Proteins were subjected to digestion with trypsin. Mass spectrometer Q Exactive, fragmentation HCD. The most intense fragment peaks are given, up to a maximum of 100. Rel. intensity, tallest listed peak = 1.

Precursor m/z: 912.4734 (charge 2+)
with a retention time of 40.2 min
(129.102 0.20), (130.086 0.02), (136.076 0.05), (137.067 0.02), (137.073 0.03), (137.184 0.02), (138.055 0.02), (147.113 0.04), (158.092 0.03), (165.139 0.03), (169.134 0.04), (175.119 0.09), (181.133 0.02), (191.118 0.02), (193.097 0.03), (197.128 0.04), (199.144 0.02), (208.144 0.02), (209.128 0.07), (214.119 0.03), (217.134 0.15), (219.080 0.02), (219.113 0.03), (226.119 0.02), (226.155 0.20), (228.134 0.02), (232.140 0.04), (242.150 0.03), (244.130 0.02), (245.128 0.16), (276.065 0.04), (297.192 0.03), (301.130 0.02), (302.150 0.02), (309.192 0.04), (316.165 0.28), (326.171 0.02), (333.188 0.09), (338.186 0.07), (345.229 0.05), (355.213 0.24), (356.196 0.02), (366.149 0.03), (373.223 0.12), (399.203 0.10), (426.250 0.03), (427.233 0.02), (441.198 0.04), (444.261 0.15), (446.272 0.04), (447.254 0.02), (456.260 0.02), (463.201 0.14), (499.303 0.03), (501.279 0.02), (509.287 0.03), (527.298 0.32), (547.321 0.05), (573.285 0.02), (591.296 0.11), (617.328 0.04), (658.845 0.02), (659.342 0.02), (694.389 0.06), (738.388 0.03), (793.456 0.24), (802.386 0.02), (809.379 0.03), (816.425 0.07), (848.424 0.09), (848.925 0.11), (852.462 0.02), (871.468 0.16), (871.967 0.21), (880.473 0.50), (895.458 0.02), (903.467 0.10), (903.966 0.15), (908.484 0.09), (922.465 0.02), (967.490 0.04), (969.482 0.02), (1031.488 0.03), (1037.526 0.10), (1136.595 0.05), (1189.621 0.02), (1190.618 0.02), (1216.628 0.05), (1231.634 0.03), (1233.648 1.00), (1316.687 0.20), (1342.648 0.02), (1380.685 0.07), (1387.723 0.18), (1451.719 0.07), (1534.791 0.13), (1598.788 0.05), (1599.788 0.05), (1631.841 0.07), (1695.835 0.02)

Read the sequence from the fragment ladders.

Precursor at m/z 912.4734 and 2+, hence neutral mass 1822.932 Da.

y series, read from the C-terminus, starting from water plus a proton (19.018):
y1 175.119: +156.101 = R
y2 232.140: +57.021 = G
y3 333.188: +101.048 = T
y4 446.272: +113.084 = L/I
y5 547.321: +101.049 = T
y6 694.389: +147.068 = F
y7 793.456: +99.067 = V
y8 908.484: +115.028 = D
y9 1037.526: +129.042 = E
y10 1136.595: +99.069 = V
y11 1233.648: +97.053 = P
y12 1380.685: +147.037 = M(+15.99)
y13 1451.719: +71.034 = A
y14 1598.788: +147.069 = F
y15 1695.835: +97.047 = P
Delta mass, final y ion to intact peptide (MH+): 128.10 = K

From the N-terminus, the b series, with one proton (1.007) as its origin:
b2 226.155: +225.148 = perhaps K + P (order unknown)
b3 373.223: +147.068 = F
b4 444.261: +71.038 = A
b5 591.296: +147.035 = M(+15.99)
b ion 1031.488: +440.192 = a gap (residues unknown)

Record: peptide KPFAM(+15.99)PVEDVFTITGR, matched; mass 1822.929 Da, calculated. Note that the steps do not separate L from I.

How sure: 0.99
Peak assignments: {"y1-NH3": 158.092, "int(PV-CO)": 169.134, "y1": 175.119, "int(FA-CO)": 191.118, "int(PV)": 197.128, "b2-H2O": 208.144, "b2-NH3": 209.128, "int(PF-CO)": 217.134, "int(AM(+15.99))": 219.080, "int(FA)": 219.113, "b2": 226.155, "y2": 232.140, "int(PF)": 245.128, "y3-NH3": 316.165, "int(PVE)": 326.171, "y3": 333.188, "a3": 345.229, "b3-H2O": 355.213, "b3-NH3": 356.196, "int(FAM(+15.99))": 366.149, "b3": 373.223, "b4-H2O": 426.250, "b4-NH3": 427.233, "int(PVED)": 441.198, "b4": 444.261, "y4": 446.272, "int(PFAM(+15.99))": 463.201, "b5-CH4SO": 527.298, "y5": 547.321, "b5-H2O": 573.285, "b5": 591.296, "y11++": 617.328, "y6": 694.389, "y7": 793.456, "y15-CH4SO++": 816.425, "y15++": 848.424, "y15++ 13C": 848.925, "b8-CH4SO": 852.462, "parent-CH4SO++": 880.473, "parent-H2O++": 903.467, "parent-NH3++": 903.966, "y8": 908.484, "b9-CH4SO": 967.490, "b9": 1031.488, "y9": 1037.526, "y10": 1136.595, "y11-NH3": 1216.628, "y11": 1233.648, "y12-CH4SO": 1316.687, "y12": 1380.685, "y13-CH4SO": 1387.723, "y13": 1451.719, "y14-CH4SO": 1534.791, "y14": 1598.788, "y14 13C": 1599.788, "y15-CH4SO": 1631.841, "y15": 1695.835}